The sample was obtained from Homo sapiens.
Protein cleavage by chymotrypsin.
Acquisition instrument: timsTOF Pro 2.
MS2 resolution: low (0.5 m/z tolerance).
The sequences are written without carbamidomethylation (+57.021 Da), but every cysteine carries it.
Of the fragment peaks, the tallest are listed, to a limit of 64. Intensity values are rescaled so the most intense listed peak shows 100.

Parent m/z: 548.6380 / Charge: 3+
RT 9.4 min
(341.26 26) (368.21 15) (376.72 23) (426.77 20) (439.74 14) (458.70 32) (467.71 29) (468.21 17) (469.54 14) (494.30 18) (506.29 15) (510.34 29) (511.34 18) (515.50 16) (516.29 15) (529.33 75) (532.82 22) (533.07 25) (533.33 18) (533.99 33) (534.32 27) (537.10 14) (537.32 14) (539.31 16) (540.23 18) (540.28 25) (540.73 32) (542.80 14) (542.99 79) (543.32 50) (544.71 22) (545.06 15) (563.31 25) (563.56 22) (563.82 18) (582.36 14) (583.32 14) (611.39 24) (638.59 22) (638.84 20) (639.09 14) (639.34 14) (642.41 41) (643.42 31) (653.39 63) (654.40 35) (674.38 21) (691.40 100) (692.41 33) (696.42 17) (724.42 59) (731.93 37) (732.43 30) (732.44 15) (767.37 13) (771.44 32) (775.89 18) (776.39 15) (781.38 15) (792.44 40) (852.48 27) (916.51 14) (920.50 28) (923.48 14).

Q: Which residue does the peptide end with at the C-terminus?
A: Y = tyrosine.

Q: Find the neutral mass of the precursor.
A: 1642.892 Da, found by subtracting 1.00728 from the m/z and multiplying the difference by 3.

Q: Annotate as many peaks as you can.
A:
ion	m/z
y5	691.40
y6 +T	792.44
y7 +Q	920.50
b3 +LAR	341.26
b6 +PGS	582.36
b7 +A	653.39
b8 +A	724.42
b9 +Q	852.48
b9^2	426.77
b14^2	731.93
y5-NH3	674.38
prec-H2O^3	542.99
b7+i	654.40
y5+i	692.41

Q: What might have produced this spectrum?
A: {"LARPGSAAQTPRQKY": "secure"}

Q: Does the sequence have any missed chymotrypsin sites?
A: missed=1; after L1.

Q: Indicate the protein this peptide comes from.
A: Isoform LCRMP-1 of Dihydropyrimidinase-related protein 1 (CRMP1, Q14194-2), residues 18 to 32.